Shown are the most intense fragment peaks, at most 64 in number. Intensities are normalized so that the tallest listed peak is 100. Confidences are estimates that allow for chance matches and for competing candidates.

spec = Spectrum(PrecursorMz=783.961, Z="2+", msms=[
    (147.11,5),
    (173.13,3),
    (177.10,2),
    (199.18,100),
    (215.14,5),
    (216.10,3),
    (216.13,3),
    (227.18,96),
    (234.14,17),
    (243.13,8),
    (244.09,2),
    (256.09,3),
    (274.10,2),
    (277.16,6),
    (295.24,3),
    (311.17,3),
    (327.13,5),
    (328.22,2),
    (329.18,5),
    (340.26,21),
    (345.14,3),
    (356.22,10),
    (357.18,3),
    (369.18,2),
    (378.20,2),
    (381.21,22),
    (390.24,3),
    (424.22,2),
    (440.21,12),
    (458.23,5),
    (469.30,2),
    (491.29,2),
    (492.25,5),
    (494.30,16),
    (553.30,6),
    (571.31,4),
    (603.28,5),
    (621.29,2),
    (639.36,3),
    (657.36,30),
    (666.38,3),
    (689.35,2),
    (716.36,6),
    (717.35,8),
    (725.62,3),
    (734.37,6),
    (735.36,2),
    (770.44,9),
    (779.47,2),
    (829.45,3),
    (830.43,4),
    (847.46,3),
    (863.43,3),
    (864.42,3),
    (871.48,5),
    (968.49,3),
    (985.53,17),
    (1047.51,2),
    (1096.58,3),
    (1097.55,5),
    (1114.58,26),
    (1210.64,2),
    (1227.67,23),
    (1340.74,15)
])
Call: LIILENTIYLFSK
Reliability: 99%
Also possible: none in contention
Theoretical neutral mass: 1565.9069 Da
Backbone bonds with an ion: 11 of 12
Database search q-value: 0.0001
Organism: Homo sapiens
Neutral mass: 1565.907 Da
Order taken from the database: none
Fragment ions: 199.18 a2 | 227.18 b2 | 657.36 y5 | 1114.58 y9 | 1227.67 y10 | 381.21 y3 | 340.26 b3 | 234.14 y2 | 985.53 y8 | 494.30 y4 | 1340.74 y11 | 356.22 internal-ILE | 770.44 y6 | 243.13 internal-LE | 277.16 internal-IY | 147.11 y1 | 458.23 internal-LENT | 871.48 y7 | 215.14 internal-TI | 329.18 internal-NTI | 327.13 internal-ENT-H2O | 492.25 internal-NTIY | 1097.55 y9-NH3 | 390.24 internal-IYL | 216.10 internal-NT | 216.13 y2-H2O | 1096.58 y9-H2O | 311.17 internal-NTI-H2O | 345.14 internal-ENT | 357.18 internal-LEN | 378.20 internal-TIY | 424.22 internal-YLF | 1210.64 y10-NH3 | 244.09 internal-EN | 779.47 b7-H2O

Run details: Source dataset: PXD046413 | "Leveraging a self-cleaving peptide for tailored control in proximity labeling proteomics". The material is from Homo sapiens. Experimental condition: material: cells; extract: streptavidin pull-down of biotinylated proteins. Proteolysis: trypsin. The peptides were measured on Q Exactive HF. Where isotope peaks gave a fragment's charge, it was converted to its singly charged m/z.